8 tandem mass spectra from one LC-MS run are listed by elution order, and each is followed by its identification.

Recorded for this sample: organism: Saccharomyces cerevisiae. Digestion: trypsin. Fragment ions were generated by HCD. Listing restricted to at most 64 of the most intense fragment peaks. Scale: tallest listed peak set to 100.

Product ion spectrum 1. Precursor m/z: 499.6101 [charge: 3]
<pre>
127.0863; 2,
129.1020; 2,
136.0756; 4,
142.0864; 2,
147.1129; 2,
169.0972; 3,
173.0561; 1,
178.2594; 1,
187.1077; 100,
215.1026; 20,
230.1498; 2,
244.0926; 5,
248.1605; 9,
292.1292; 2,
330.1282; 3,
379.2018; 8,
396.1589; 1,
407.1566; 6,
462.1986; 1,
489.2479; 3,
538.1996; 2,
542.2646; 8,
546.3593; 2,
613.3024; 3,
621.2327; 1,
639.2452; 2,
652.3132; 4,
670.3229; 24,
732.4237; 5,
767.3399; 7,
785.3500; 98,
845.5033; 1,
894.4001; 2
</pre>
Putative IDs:
- KC[+71.0371]SVYIGEGTLKK (probable)
Observed mass: 1495.808 Da
What each peak is:
<pre>
127.0863; 2 "unassigned",
129.1020; 2 "y1-H2O+",
136.0756; 4 "imm Y",
142.0864; 2 "unassigned",
147.1129; 2 "y1+",
169.0972; 3 "unassigned",
173.0561; 1 "unassigned",
178.2594; 1 "unassigned",
187.1077; 100 "unassigned",
215.1026; 20 "unassigned",
230.1498; 2 "unassigned",
244.0926; 5 "unassigned",
248.1605; 9 "unassigned",
292.1292; 2 "unassigned",
330.1282; 3 "unassigned",
379.2018; 8 "unassigned",
396.1589; 1 "unassigned",
407.1566; 6 "unassigned",
462.1986; 1 "unassigned",
489.2479; 3 "b4+",
538.1996; 2 "unassigned",
542.2646; 8 "unassigned",
546.3593; 2 "y5+",
613.3024; 3 "unassigned",
621.2327; 1 "unassigned",
639.2452; 2 "unassigned",
652.3132; 4 "b5+",
670.3229; 24 "unassigned",
732.4237; 5 "y7+",
767.3399; 7 "unassigned",
785.3500; 98 "unassigned",
845.5033; 1 "y8+",
894.4001; 2 "unassigned"
</pre>
Probably mixed in: DVDGAYMTK [z=2] - 215.1026 b2+, 248.1605 y2+, 330.1282 b3+, 379.2018 y3+, 542.2646 y4+, 613.3024 y5+, 670.3229 y6+, 785.3500 y7+

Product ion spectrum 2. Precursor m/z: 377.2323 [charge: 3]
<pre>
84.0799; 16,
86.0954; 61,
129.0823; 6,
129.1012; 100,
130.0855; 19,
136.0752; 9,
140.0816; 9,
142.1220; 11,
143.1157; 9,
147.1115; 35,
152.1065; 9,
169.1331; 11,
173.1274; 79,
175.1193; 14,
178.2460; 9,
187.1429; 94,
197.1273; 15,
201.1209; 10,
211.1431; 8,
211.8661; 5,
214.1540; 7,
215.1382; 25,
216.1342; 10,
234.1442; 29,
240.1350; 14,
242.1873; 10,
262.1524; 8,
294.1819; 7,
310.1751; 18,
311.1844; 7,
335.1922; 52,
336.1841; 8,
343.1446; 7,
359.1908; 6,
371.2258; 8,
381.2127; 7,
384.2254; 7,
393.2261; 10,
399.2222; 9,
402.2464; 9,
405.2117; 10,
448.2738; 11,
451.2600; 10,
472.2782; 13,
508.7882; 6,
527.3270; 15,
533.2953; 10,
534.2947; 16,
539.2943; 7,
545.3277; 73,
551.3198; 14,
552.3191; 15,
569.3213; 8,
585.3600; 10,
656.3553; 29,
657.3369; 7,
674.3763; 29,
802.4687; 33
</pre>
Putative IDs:
- LTLKEPLTSK (confident)
Molecular formula: C51H92N12O16
Bonds covered: 8 of 9
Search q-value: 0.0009
Observed mass: 1128.675 Da
What each peak is:
<pre>
84.0799; 16 "imm K-NH3",
86.0954; 61 "imm L/I",
129.0823; 6 "unassigned",
129.1012; 100 "y1-H2O+",
130.0855; 19 "y1-NH3+",
136.0752; 9 "unassigned",
140.0816; 9 "unassigned",
142.1220; 11 "unassigned",
143.1157; 9 "unassigned",
147.1115; 35 "y1+",
152.1065; 9 "unassigned",
169.1331; 11 "unassigned",
173.1274; 79 "unassigned",
175.1193; 14 "unassigned",
178.2460; 9 "unassigned",
187.1429; 94 "a2+",
197.1273; 15 "b2-H2O+",
201.1209; 10 "unassigned",
211.1431; 8 "internal PL",
211.8661; 5 "unassigned",
214.1540; 7 "unassigned",
215.1382; 25 "b2+",
216.1342; 10 "y2-H2O+",
234.1442; 29 "y2+",
240.1350; 14 "unassigned",
242.1873; 10 "internal LK",
262.1524; 8 "unassigned",
294.1819; 7 "unassigned",
310.1751; 18 "unassigned",
311.1844; 7 "unassigned",
335.1922; 52 "y3+",
336.1841; 8 "unassigned",
343.1446; 7 "unassigned",
359.1908; 6 "unassigned",
371.2258; 8 "precursor-H2O+++",
381.2127; 7 "unassigned",
384.2254; 7 "unassigned",
393.2261; 10 "y7-NH3++",
399.2222; 9 "internal PLTS",
402.2464; 9 "unassigned",
405.2117; 10 "unassigned",
448.2738; 11 "y4+",
451.2600; 10 "unassigned",
472.2782; 13 "internal TLKE",
508.7882; 6 "unassigned",
527.3270; 15 "unassigned",
533.2953; 10 "unassigned",
534.2947; 16 "unassigned",
539.2943; 7 "unassigned",
545.3277; 73 "y5+",
551.3198; 14 "unassigned",
552.3191; 15 "unassigned",
569.3213; 8 "unassigned",
585.3600; 10 "b5+",
656.3553; 29 "y6-H2O+",
657.3369; 7 "y6-NH3+",
674.3763; 29 "y6+",
802.4687; 33 "y7+"
</pre>

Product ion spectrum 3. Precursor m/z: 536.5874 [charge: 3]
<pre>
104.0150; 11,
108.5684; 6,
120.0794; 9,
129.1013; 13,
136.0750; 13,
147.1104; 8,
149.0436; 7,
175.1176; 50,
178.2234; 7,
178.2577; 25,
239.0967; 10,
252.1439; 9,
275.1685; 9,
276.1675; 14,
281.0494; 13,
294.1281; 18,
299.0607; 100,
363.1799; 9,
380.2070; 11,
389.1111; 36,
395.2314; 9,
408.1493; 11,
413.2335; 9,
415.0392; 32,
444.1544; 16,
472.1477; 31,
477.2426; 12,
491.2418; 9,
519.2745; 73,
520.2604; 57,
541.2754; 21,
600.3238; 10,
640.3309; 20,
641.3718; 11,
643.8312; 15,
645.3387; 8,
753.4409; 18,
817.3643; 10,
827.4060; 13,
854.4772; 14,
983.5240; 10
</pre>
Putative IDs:
- C[+71.0371]FSSEETLVQHTR (probable)
Observed mass: 1606.740 Da
What each peak is:
<pre>
104.0150; 11 "unassigned",
108.5684; 6 "unassigned",
120.0794; 9 "imm F",
129.1013; 13 "unassigned",
136.0750; 13 "unassigned",
147.1104; 8 "unassigned",
149.0436; 7 "unassigned",
175.1176; 50 "y1+",
178.2234; 7 "unassigned",
178.2577; 25 "unassigned",
239.0967; 10 "unassigned",
252.1439; 9 "unassigned",
275.1685; 9 "unassigned",
276.1675; 14 "y2+",
281.0494; 13 "unassigned",
294.1281; 18 "a2+",
299.0607; 100 "unassigned",
363.1799; 9 "unassigned",
380.2070; 11 "unassigned",
389.1111; 36 "unassigned",
395.2314; 9 "unassigned",
408.1493; 11 "unassigned",
413.2335; 9 "y3+",
415.0392; 32 "unassigned",
444.1544; 16 "unassigned",
472.1477; 31 "unassigned",
477.2426; 12 "unassigned",
491.2418; 9 "unassigned",
519.2745; 73 "unassigned",
520.2604; 57 "unassigned",
541.2754; 21 "y4+",
600.3238; 10 "unassigned",
640.3309; 20 "unassigned",
641.3718; 11 "unassigned",
643.8312; 15 "y11++",
645.3387; 8 "unassigned",
753.4409; 18 "y6+",
817.3643; 10 "unassigned",
827.4060; 13 "unassigned",
854.4772; 14 "y7+",
983.5240; 10 "y8+"
</pre>

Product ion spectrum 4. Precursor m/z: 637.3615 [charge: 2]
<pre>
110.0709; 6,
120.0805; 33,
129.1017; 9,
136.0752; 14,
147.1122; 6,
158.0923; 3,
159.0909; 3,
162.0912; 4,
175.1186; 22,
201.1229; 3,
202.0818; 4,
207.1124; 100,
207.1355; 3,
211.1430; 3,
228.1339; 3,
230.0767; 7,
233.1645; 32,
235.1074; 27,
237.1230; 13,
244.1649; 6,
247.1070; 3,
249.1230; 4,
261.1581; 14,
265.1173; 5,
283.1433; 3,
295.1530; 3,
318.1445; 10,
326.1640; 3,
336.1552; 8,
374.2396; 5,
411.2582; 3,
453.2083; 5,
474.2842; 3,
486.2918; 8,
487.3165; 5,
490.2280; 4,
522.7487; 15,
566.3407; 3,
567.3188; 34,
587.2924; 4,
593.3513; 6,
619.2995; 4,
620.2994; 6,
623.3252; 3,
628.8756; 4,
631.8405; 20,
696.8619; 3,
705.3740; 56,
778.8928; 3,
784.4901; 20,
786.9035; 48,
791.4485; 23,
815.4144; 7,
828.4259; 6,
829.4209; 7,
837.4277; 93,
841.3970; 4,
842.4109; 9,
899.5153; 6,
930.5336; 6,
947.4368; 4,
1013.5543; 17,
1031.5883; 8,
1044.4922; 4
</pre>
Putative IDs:
- FLNDPSIILNK (confident)
Molecular formula: C59H96N14O17
Bonds covered: 7 of 10
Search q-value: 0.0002
Observed mass: 1272.708 Da
What each peak is:
<pre>
110.0709; 6 "unassigned",
120.0805; 33 "imm F",
129.1017; 9 "y1-H2O+",
136.0752; 14 "unassigned",
147.1122; 6 "y1+",
158.0923; 3 "unassigned",
159.0909; 3 "unassigned",
162.0912; 4 "unassigned",
175.1186; 22 "unassigned",
201.1229; 3 "unassigned",
202.0818; 4 "unassigned",
207.1124; 100 "unassigned",
207.1355; 3 "unassigned",
211.1430; 3 "unassigned",
228.1339; 3 "unassigned",
230.0767; 7 "unassigned",
233.1645; 32 "a2+",
235.1074; 27 "unassigned",
237.1230; 13 "unassigned",
244.1649; 6 "unassigned",
247.1070; 3 "unassigned",
249.1230; 4 "unassigned",
261.1581; 14 "b2+",
265.1173; 5 "unassigned",
283.1433; 3 "unassigned",
295.1530; 3 "unassigned",
318.1445; 10 "unassigned",
326.1640; 3 "unassigned",
336.1552; 8 "unassigned",
374.2396; 5 "y3+",
411.2582; 3 "unassigned",
453.2083; 5 "unassigned",
474.2842; 3 "unassigned",
486.2918; 8 "unassigned",
487.3165; 5 "y4+",
490.2280; 4 "b4+",
522.7487; 15 "unassigned",
566.3407; 3 "unassigned",
567.3188; 34 "unassigned",
587.2924; 4 "unassigned",
593.3513; 6 "unassigned",
619.2995; 4 "unassigned",
620.2994; 6 "unassigned",
623.3252; 3 "unassigned",
628.8756; 4 "unassigned",
631.8405; 20 "unassigned",
696.8619; 3 "unassigned",
705.3740; 56 "unassigned",
778.8928; 3 "unassigned",
784.4901; 20 "y7+",
786.9035; 48 "unassigned",
791.4485; 23 "unassigned",
815.4144; 7 "unassigned",
828.4259; 6 "unassigned",
829.4209; 7 "unassigned",
837.4277; 93 "unassigned",
841.3970; 4 "unassigned",
842.4109; 9 "unassigned",
899.5153; 6 "y8+",
930.5336; 6 "unassigned",
947.4368; 4 "unassigned",
1013.5543; 17 "b9+",
1031.5883; 8 "unassigned",
1044.4922; 4 "unassigned"
</pre>

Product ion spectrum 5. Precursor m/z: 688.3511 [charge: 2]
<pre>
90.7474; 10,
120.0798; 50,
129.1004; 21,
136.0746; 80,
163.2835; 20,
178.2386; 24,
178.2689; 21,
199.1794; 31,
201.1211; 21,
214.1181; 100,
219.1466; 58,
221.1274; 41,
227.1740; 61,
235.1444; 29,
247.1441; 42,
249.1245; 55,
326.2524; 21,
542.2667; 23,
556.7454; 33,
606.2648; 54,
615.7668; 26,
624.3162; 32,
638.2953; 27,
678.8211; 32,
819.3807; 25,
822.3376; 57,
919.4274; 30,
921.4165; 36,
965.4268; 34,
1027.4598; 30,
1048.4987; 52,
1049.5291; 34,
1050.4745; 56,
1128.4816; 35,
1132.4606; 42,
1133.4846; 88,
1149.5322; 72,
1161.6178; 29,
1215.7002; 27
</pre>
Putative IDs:
- LLVEVC[+71.0371]GEEWK (probable)
Observed mass: 1374.688 Da
What each peak is:
<pre>
90.7474; 10 "unassigned",
120.0798; 50 "unassigned",
129.1004; 21 "unassigned",
136.0746; 80 "unassigned",
163.2835; 20 "unassigned",
178.2386; 24 "unassigned",
178.2689; 21 "unassigned",
199.1794; 31 "a2+",
201.1211; 21 "unassigned",
214.1181; 100 "unassigned",
219.1466; 58 "unassigned",
221.1274; 41 "unassigned",
227.1740; 61 "b2+",
235.1444; 29 "unassigned",
247.1441; 42 "unassigned",
249.1245; 55 "unassigned",
326.2524; 21 "unassigned",
542.2667; 23 "unassigned",
556.7454; 33 "unassigned",
606.2648; 54 "unassigned",
615.7668; 26 "unassigned",
624.3162; 32 "unassigned",
638.2953; 27 "unassigned",
678.8211; 32 "unassigned",
819.3807; 25 "unassigned",
822.3376; 57 "y6+",
919.4274; 30 "unassigned",
921.4165; 36 "y7+",
965.4268; 34 "unassigned",
1027.4598; 30 "unassigned",
1048.4987; 52 "unassigned",
1049.5291; 34 "unassigned",
1050.4745; 56 "y8+",
1128.4816; 35 "unassigned",
1132.4606; 42 "unassigned",
1133.4846; 88 "unassigned",
1149.5322; 72 "y9+",
1161.6178; 29 "unassigned",
1215.7002; 27 "unassigned"
</pre>

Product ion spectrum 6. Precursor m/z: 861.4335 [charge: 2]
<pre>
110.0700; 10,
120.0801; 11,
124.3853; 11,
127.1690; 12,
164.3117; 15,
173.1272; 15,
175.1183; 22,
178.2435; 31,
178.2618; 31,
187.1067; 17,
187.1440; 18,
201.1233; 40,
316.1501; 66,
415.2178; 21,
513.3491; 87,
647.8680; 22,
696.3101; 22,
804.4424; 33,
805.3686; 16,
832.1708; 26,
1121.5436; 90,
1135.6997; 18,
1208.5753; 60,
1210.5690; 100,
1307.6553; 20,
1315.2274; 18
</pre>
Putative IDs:
- SLDVVSPGSLAEFEGSK (probable)
Molecular formula: C75H120N18O28
Bonds covered: 5 of 16
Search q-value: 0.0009
Observed mass: 1720.852 Da
What each peak is:
<pre>
110.0700; 10 "unassigned",
120.0801; 11 "imm F",
124.3853; 11 "unassigned",
127.1690; 12 "unassigned",
164.3117; 15 "unassigned",
173.1272; 15 "a2+",
175.1183; 22 "unassigned",
178.2435; 31 "unassigned",
178.2618; 31 "unassigned",
187.1067; 17 "internal VS",
187.1440; 18 "unassigned",
201.1233; 40 "b2+",
316.1501; 66 "b3+",
415.2178; 21 "b4+",
513.3491; 87 "unassigned",
647.8680; 22 "unassigned",
696.3101; 22 "unassigned",
804.4424; 33 "unassigned",
805.3686; 16 "unassigned",
832.1708; 26 "unassigned",
1121.5436; 90 "y11+",
1135.6997; 18 "unassigned",
1208.5753; 60 "y12+",
1210.5690; 100 "unassigned",
1307.6553; 20 "y13+",
1315.2274; 18 "unassigned"
</pre>

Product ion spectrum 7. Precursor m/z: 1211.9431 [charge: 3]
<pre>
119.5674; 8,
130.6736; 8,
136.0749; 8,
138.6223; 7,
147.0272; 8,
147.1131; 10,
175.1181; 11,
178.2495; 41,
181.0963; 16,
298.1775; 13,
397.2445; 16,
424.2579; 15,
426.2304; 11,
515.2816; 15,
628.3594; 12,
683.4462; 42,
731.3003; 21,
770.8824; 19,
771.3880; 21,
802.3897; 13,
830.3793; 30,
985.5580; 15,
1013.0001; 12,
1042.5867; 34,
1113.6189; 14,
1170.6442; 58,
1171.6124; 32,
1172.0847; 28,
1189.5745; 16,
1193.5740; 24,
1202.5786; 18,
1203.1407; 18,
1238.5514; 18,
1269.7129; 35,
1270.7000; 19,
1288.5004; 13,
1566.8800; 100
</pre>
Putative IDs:
- VSGSIAIC[+71.0371]GTDYPGSENM[+15.9949]VVPTVVGAGSSQPINVIK (probable)
Observed mass: 3632.807 Da
What each peak is:
<pre>
119.5674; 8 "unassigned",
130.6736; 8 "unassigned",
136.0749; 8 "imm Y",
138.6223; 7 "unassigned",
147.0272; 8 "unassigned",
147.1131; 10 "y1+",
175.1181; 11 "unassigned",
178.2495; 41 "unassigned",
181.0963; 16 "unassigned",
298.1775; 13 "internal VPT",
397.2445; 16 "internal VVPT",
424.2579; 15 "unassigned",
426.2304; 11 "b5-H2O+",
515.2816; 15 "b6+",
628.3594; 12 "b7+",
683.4462; 42 "y6+",
731.3003; 21 "unassigned",
770.8824; 19 "unassigned",
771.3880; 21 "unassigned",
802.3897; 13 "unassigned",
830.3793; 30 "unassigned",
985.5580; 15 "y9+",
1013.0001; 12 "unassigned",
1042.5867; 34 "y10+",
1113.6189; 14 "y11+",
1170.6442; 58 "y12+",
1171.6124; 32 "unassigned",
1172.0847; 28 "unassigned",
1189.5745; 16 "unassigned",
1193.5740; 24 "unassigned",
1202.5786; 18 "unassigned",
1203.1407; 18 "unassigned",
1238.5514; 18 "b12+",
1269.7129; 35 "y13+",
1270.7000; 19 "unassigned",
1288.5004; 13 "unassigned",
1566.8800; 100 "y16+"
</pre>

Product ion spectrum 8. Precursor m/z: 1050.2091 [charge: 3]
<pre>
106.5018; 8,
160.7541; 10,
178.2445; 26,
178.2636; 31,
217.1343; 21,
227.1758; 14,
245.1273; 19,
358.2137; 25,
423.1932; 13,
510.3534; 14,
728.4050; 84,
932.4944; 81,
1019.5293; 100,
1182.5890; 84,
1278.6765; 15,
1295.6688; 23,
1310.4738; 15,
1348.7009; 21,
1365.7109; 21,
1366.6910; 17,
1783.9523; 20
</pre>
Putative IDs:
- LILGIYTNENFSPFLMLYSGFPQQSLR (probable)
Molecular formula: C148H222N34O40S
Bonds covered: 8 of 26
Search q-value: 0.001
Observed mass: 3147.605 Da
What each peak is:
<pre>
106.5018; 8 "unassigned",
160.7541; 10 "unassigned",
178.2445; 26 "unassigned",
178.2636; 31 "unassigned",
217.1343; 21 "internal PF-CO",
227.1758; 14 "b2+",
245.1273; 19 "internal PF",
358.2137; 25 "y3-NH3+",
423.1932; 13 "unassigned",
510.3534; 14 "unassigned",
728.4050; 84 "y6+",
932.4944; 81 "y8+",
1019.5293; 100 "y9+",
1182.5890; 84 "y10+",
1278.6765; 15 "b11+",
1295.6688; 23 "y11+",
1310.4738; 15 "unassigned",
1348.7009; 21 "unassigned",
1365.7109; 21 "b12+",
1366.6910; 17 "unassigned",
1783.9523; 20 "unassigned"
</pre>